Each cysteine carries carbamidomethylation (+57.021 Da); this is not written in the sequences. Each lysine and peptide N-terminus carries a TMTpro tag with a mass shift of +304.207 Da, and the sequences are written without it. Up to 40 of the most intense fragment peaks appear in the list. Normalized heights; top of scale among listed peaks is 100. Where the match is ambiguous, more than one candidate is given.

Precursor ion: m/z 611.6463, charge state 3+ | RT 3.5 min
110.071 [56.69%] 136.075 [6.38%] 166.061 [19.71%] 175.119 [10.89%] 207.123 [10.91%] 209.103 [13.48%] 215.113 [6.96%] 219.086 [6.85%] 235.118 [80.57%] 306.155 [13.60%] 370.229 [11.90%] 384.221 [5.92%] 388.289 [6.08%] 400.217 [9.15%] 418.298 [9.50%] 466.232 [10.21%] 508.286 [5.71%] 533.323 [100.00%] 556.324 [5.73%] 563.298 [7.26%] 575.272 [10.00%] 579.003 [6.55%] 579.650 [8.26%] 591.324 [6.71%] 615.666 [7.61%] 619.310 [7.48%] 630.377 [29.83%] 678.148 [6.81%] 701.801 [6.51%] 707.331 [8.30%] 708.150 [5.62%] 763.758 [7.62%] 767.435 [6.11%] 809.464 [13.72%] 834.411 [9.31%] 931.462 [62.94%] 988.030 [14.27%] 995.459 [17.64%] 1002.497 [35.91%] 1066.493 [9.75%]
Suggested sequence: IDPHAPNEM(ox)LYGR
Estimated probability: 99%
Formula: C74[13C]7H126N20[15N]2O24S
Precursor mass error: -2.2 ppm
Intensity explained: 58%
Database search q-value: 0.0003
Source protein: Glutathione S-transferase LANCL1 (LANCL1, O43813)
Protein positions: 143-155
Taxon: Homo sapiens
Observed mass: 1831.917 Da
Explained peaks:
110.071  H immonium
136.075  Y immonium
175.119  y1
215.113  y2-NH3
306.155  internal-PHA
384.221  b4 2+
418.298  b1
508.286  y4
533.323  b2
591.324  y5-CH4SO
630.377  b3
767.435  b4
834.411  y7-CH4SO
931.462  y8-CH4SO
995.459  y8
1002.497  y9-CH4SO
1066.493  y9

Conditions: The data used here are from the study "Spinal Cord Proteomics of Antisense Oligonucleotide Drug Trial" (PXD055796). The sample was sourced from Homo sapiens. The digestion used trypsin. The spectra come from Orbitrap Astral, and fragmentation was by HCD.